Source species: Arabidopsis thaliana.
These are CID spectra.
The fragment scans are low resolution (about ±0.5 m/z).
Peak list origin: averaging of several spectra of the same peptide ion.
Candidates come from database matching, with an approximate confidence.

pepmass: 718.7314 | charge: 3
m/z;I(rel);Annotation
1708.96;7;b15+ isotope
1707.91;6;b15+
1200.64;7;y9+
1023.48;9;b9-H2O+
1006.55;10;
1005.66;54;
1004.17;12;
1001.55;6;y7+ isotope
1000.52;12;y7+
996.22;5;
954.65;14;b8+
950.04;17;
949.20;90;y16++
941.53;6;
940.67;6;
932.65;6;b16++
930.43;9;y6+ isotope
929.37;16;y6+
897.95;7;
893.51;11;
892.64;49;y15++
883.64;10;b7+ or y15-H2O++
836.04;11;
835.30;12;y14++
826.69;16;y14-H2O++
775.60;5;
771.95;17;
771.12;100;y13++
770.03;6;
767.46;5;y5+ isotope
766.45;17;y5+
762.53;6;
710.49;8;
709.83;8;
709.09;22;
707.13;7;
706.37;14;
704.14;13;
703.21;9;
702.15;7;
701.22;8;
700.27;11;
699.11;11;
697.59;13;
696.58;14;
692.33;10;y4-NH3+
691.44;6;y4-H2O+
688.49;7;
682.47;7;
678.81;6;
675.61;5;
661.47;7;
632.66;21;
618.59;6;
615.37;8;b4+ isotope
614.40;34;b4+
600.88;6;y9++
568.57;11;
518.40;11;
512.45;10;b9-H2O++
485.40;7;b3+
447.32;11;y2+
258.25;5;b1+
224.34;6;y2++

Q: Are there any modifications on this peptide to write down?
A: Yes, it has an iTRAQ 4-plex tag on the N-terminus and an iTRAQ 4-plex tag on K17.

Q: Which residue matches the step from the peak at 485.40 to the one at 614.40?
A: Subtraction gives 129.00, which matches the residue mass of glutamate (E) (129.04).

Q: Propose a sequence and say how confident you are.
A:
1. [iTRAQ4plex]-IINEPTAASLAYGFDRK[iTRAQ4plex], 99%